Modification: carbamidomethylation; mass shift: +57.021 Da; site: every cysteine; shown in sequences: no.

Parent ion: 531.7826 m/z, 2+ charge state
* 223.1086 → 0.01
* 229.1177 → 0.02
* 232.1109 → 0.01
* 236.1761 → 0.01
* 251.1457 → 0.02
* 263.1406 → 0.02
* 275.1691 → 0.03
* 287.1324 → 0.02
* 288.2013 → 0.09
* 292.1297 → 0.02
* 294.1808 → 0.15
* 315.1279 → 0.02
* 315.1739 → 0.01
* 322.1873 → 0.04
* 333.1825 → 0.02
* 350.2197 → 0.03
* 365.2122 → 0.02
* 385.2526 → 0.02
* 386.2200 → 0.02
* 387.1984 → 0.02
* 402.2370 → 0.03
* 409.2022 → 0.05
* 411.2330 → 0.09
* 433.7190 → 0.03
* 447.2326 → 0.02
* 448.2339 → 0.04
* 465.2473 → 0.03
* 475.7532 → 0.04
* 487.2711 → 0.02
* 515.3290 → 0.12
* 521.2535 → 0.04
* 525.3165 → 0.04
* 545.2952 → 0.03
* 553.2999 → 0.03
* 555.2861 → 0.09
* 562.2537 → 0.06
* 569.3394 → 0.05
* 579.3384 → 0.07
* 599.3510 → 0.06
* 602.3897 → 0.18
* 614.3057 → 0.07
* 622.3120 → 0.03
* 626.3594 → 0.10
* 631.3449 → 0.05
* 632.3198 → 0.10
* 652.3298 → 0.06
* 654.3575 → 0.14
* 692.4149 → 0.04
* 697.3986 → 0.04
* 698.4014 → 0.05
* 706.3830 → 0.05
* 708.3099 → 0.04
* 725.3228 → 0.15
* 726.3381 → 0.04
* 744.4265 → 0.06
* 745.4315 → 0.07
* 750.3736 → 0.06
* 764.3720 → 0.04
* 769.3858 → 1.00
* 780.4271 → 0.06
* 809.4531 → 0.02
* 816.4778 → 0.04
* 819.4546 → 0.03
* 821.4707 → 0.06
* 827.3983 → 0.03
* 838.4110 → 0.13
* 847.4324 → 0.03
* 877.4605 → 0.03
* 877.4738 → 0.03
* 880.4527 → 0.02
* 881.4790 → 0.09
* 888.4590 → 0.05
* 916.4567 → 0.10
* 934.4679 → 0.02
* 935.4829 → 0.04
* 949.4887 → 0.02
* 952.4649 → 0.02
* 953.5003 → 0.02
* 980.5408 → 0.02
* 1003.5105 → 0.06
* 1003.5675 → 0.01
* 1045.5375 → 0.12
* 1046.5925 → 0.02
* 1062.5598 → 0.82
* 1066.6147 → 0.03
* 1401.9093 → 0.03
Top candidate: [+26.0157]-RLDGSVDFK - more likely than not
Labelled peaks:
294.18: y2
409.20: y3
411.23: b3
555.29: b5
626.36: a6
652.33: y6
654.36: b6
769.39: b7
880.45: y8
888.46: a8
916.46: b8
1062.56: parent

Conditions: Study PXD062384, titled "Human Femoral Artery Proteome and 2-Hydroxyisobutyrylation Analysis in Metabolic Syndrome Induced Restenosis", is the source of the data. This sample is of Homo sapiens origin. Protease used: trypsin. The instrument in this experiment was timsTOF Pro. Fragments with a clear isotope pattern were recalculated as singly charged ions.